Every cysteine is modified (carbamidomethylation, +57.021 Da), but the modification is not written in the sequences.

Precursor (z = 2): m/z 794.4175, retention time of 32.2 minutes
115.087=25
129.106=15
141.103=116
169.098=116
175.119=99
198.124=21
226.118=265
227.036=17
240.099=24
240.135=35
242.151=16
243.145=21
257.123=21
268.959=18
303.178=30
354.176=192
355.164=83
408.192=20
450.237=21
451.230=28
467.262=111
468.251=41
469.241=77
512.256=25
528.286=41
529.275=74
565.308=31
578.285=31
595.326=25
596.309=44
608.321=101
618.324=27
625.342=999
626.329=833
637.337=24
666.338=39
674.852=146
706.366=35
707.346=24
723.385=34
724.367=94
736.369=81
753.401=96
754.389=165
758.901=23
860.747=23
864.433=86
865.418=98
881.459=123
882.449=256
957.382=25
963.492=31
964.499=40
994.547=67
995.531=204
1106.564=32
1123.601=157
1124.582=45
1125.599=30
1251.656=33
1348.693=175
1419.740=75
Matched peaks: y(5) (625.34); y(10)(2+) (626.33); internal PQ (226.12); y(7) (882.45); y(8) (995.53); internal PQQ (354.18); y(11) (1348.69); y(6) (754.39); y(9) (1123.60); y(11)(2+) (674.85); b(2) (169.10); a(2) (141.10); internal PQQL (467.26); y(5)-NH3 (608.32); y(1) (175.12); y(7)-NH3 (865.42); internal PQQLQQ[Deamidated] (724.37); internal QQ[Deamidated]P (355.16); y(12) (1419.74); y(4) (528.29); y(11)-NH3(2+) (666.34); b(3) (240.14); y(10) (1251.66); y(9)-NH3 (1106.56); b(9) (963.49); y(2) (303.18); internal PPQQ (451.23); internal PQQLQ (595.33); y(13)(2+) (758.90); internal PQ-CO (198.12); internal QQ (257.12); internal QL (242.15)
Matches:
#1 APAPQQLQQ[Deamidated]PPQQR, 65%
#2 APAPQQLQ[Deamidated]QPPQQR, 25%
#3 APAPQQLQQPPQ[Deamidated]QR, 10%
The doubt is over which residue is modified.
Taxon: Homo sapiens | Measured neutral mass: 1586.820 Da

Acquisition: Species sampled: Homo sapiens. The peptide ions were fragmented by HCD.